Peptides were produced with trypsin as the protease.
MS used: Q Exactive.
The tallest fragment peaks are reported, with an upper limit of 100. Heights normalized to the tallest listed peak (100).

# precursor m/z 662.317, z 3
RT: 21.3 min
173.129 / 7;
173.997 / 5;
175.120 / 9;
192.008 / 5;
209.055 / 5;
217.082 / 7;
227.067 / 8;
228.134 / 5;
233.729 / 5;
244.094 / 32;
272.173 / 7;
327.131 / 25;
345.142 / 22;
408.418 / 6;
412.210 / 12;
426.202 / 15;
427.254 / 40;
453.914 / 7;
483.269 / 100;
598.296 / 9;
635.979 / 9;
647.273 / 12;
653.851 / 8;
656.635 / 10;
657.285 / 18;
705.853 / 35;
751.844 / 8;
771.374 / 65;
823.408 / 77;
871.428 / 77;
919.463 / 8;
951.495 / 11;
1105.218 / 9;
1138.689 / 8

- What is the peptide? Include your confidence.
  DQTVMSEDKKPQDPNPR 0.99

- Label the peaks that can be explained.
  - y1, 175.12
- y2, 272.17
- y4, 483.27
- y5, 598.30
- y7, 823.41
- y7^2, 412.21
- y8, 951.50
- y12^2, 705.85
- y13^2, 771.37
- y15^2, 871.43
- b2, 244.09
- b3, 345.14
- b13^2, 751.84
- b2-NH3, 227.07
- b3-H2O, 327.13
- b4-H2O, 426.20
- int SE, 217.08

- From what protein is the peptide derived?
  tRNA (adenine(58)-N(1))-methyltransferase non-catalytic subunit TRM6 (AXX17_At2g43340, A0A178VXI6), residues 6 to 22 (shared; other genes: 2).